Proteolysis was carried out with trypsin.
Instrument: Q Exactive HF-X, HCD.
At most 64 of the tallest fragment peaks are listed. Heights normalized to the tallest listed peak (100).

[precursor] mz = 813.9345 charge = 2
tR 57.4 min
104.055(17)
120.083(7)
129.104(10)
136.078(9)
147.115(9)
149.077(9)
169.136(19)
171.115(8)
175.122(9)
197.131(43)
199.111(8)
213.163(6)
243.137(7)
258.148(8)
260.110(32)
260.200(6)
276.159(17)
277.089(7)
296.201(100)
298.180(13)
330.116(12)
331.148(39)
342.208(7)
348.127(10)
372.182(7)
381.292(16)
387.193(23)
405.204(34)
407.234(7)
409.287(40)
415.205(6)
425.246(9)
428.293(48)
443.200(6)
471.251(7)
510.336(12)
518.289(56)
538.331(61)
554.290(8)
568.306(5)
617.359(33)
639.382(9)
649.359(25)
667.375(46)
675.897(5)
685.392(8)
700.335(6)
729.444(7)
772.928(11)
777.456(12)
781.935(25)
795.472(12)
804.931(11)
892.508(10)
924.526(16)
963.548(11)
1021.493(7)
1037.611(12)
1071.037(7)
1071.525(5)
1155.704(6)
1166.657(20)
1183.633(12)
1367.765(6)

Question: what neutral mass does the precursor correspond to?
A neutral mass of 1625.854 Da follows from (m/z − 1.00728) × 2.

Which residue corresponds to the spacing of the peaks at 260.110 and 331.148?
Here the gap is 71.038, a match for alanine (A) with its residue mass of 71.037.

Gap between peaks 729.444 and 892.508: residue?
The peaks are 163.064 apart, matching tyrosine (Y) with residue mass 163.063.

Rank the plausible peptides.
  MQALGYAYAMVPAIK (0.99)

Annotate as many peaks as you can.
M immonium = 104.055, y1-H2O = 129.104, Y immonium = 136.078, y1 = 147.115, b2 = 260.110, y2 = 260.200, b3 = 331.148, y4 = 428.293, y5-NH3 = 510.336, y7 = 729.444, parent-H2O++ = 804.931, y8 = 892.508, y9 = 963.548, y11 = 1183.633, y13 = 1367.765